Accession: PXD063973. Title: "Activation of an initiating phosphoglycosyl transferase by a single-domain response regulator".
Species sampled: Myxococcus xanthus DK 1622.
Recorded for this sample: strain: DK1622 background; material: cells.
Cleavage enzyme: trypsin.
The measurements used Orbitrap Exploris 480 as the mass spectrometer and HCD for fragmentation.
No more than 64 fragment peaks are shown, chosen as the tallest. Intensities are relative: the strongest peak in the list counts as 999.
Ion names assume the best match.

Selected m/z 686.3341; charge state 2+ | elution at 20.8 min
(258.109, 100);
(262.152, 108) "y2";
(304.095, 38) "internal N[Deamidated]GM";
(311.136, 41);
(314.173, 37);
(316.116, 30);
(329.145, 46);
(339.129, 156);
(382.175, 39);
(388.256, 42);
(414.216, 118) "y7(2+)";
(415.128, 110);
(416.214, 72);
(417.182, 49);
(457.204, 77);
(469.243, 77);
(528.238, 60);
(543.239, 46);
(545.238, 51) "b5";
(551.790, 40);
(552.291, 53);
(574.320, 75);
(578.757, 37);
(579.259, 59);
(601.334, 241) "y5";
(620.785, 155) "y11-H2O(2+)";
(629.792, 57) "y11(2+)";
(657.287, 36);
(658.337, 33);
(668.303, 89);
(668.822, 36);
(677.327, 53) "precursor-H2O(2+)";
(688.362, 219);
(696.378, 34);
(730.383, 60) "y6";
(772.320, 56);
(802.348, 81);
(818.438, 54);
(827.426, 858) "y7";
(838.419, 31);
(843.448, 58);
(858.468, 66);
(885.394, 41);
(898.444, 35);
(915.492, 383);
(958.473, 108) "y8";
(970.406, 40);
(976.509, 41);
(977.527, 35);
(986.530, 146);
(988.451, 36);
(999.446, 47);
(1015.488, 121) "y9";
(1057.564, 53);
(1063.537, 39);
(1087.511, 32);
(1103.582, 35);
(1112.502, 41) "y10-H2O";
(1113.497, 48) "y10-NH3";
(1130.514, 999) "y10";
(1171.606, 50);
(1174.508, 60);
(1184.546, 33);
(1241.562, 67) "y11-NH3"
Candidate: LQN[Deamidated]GMPEPLESR [99%]
Mods: deamidation on N3
Error: +2.6 ppm
Intensity explained: 50%
Backbone bonds with an ion: 8 of 11
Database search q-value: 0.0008
From protein: DEAD/DEAH box helicase (MXAN_4573, Q1D3N2)
Precursor neutral mass: 1370.654 Da
Order taken from the database: P8-E10, S11-R12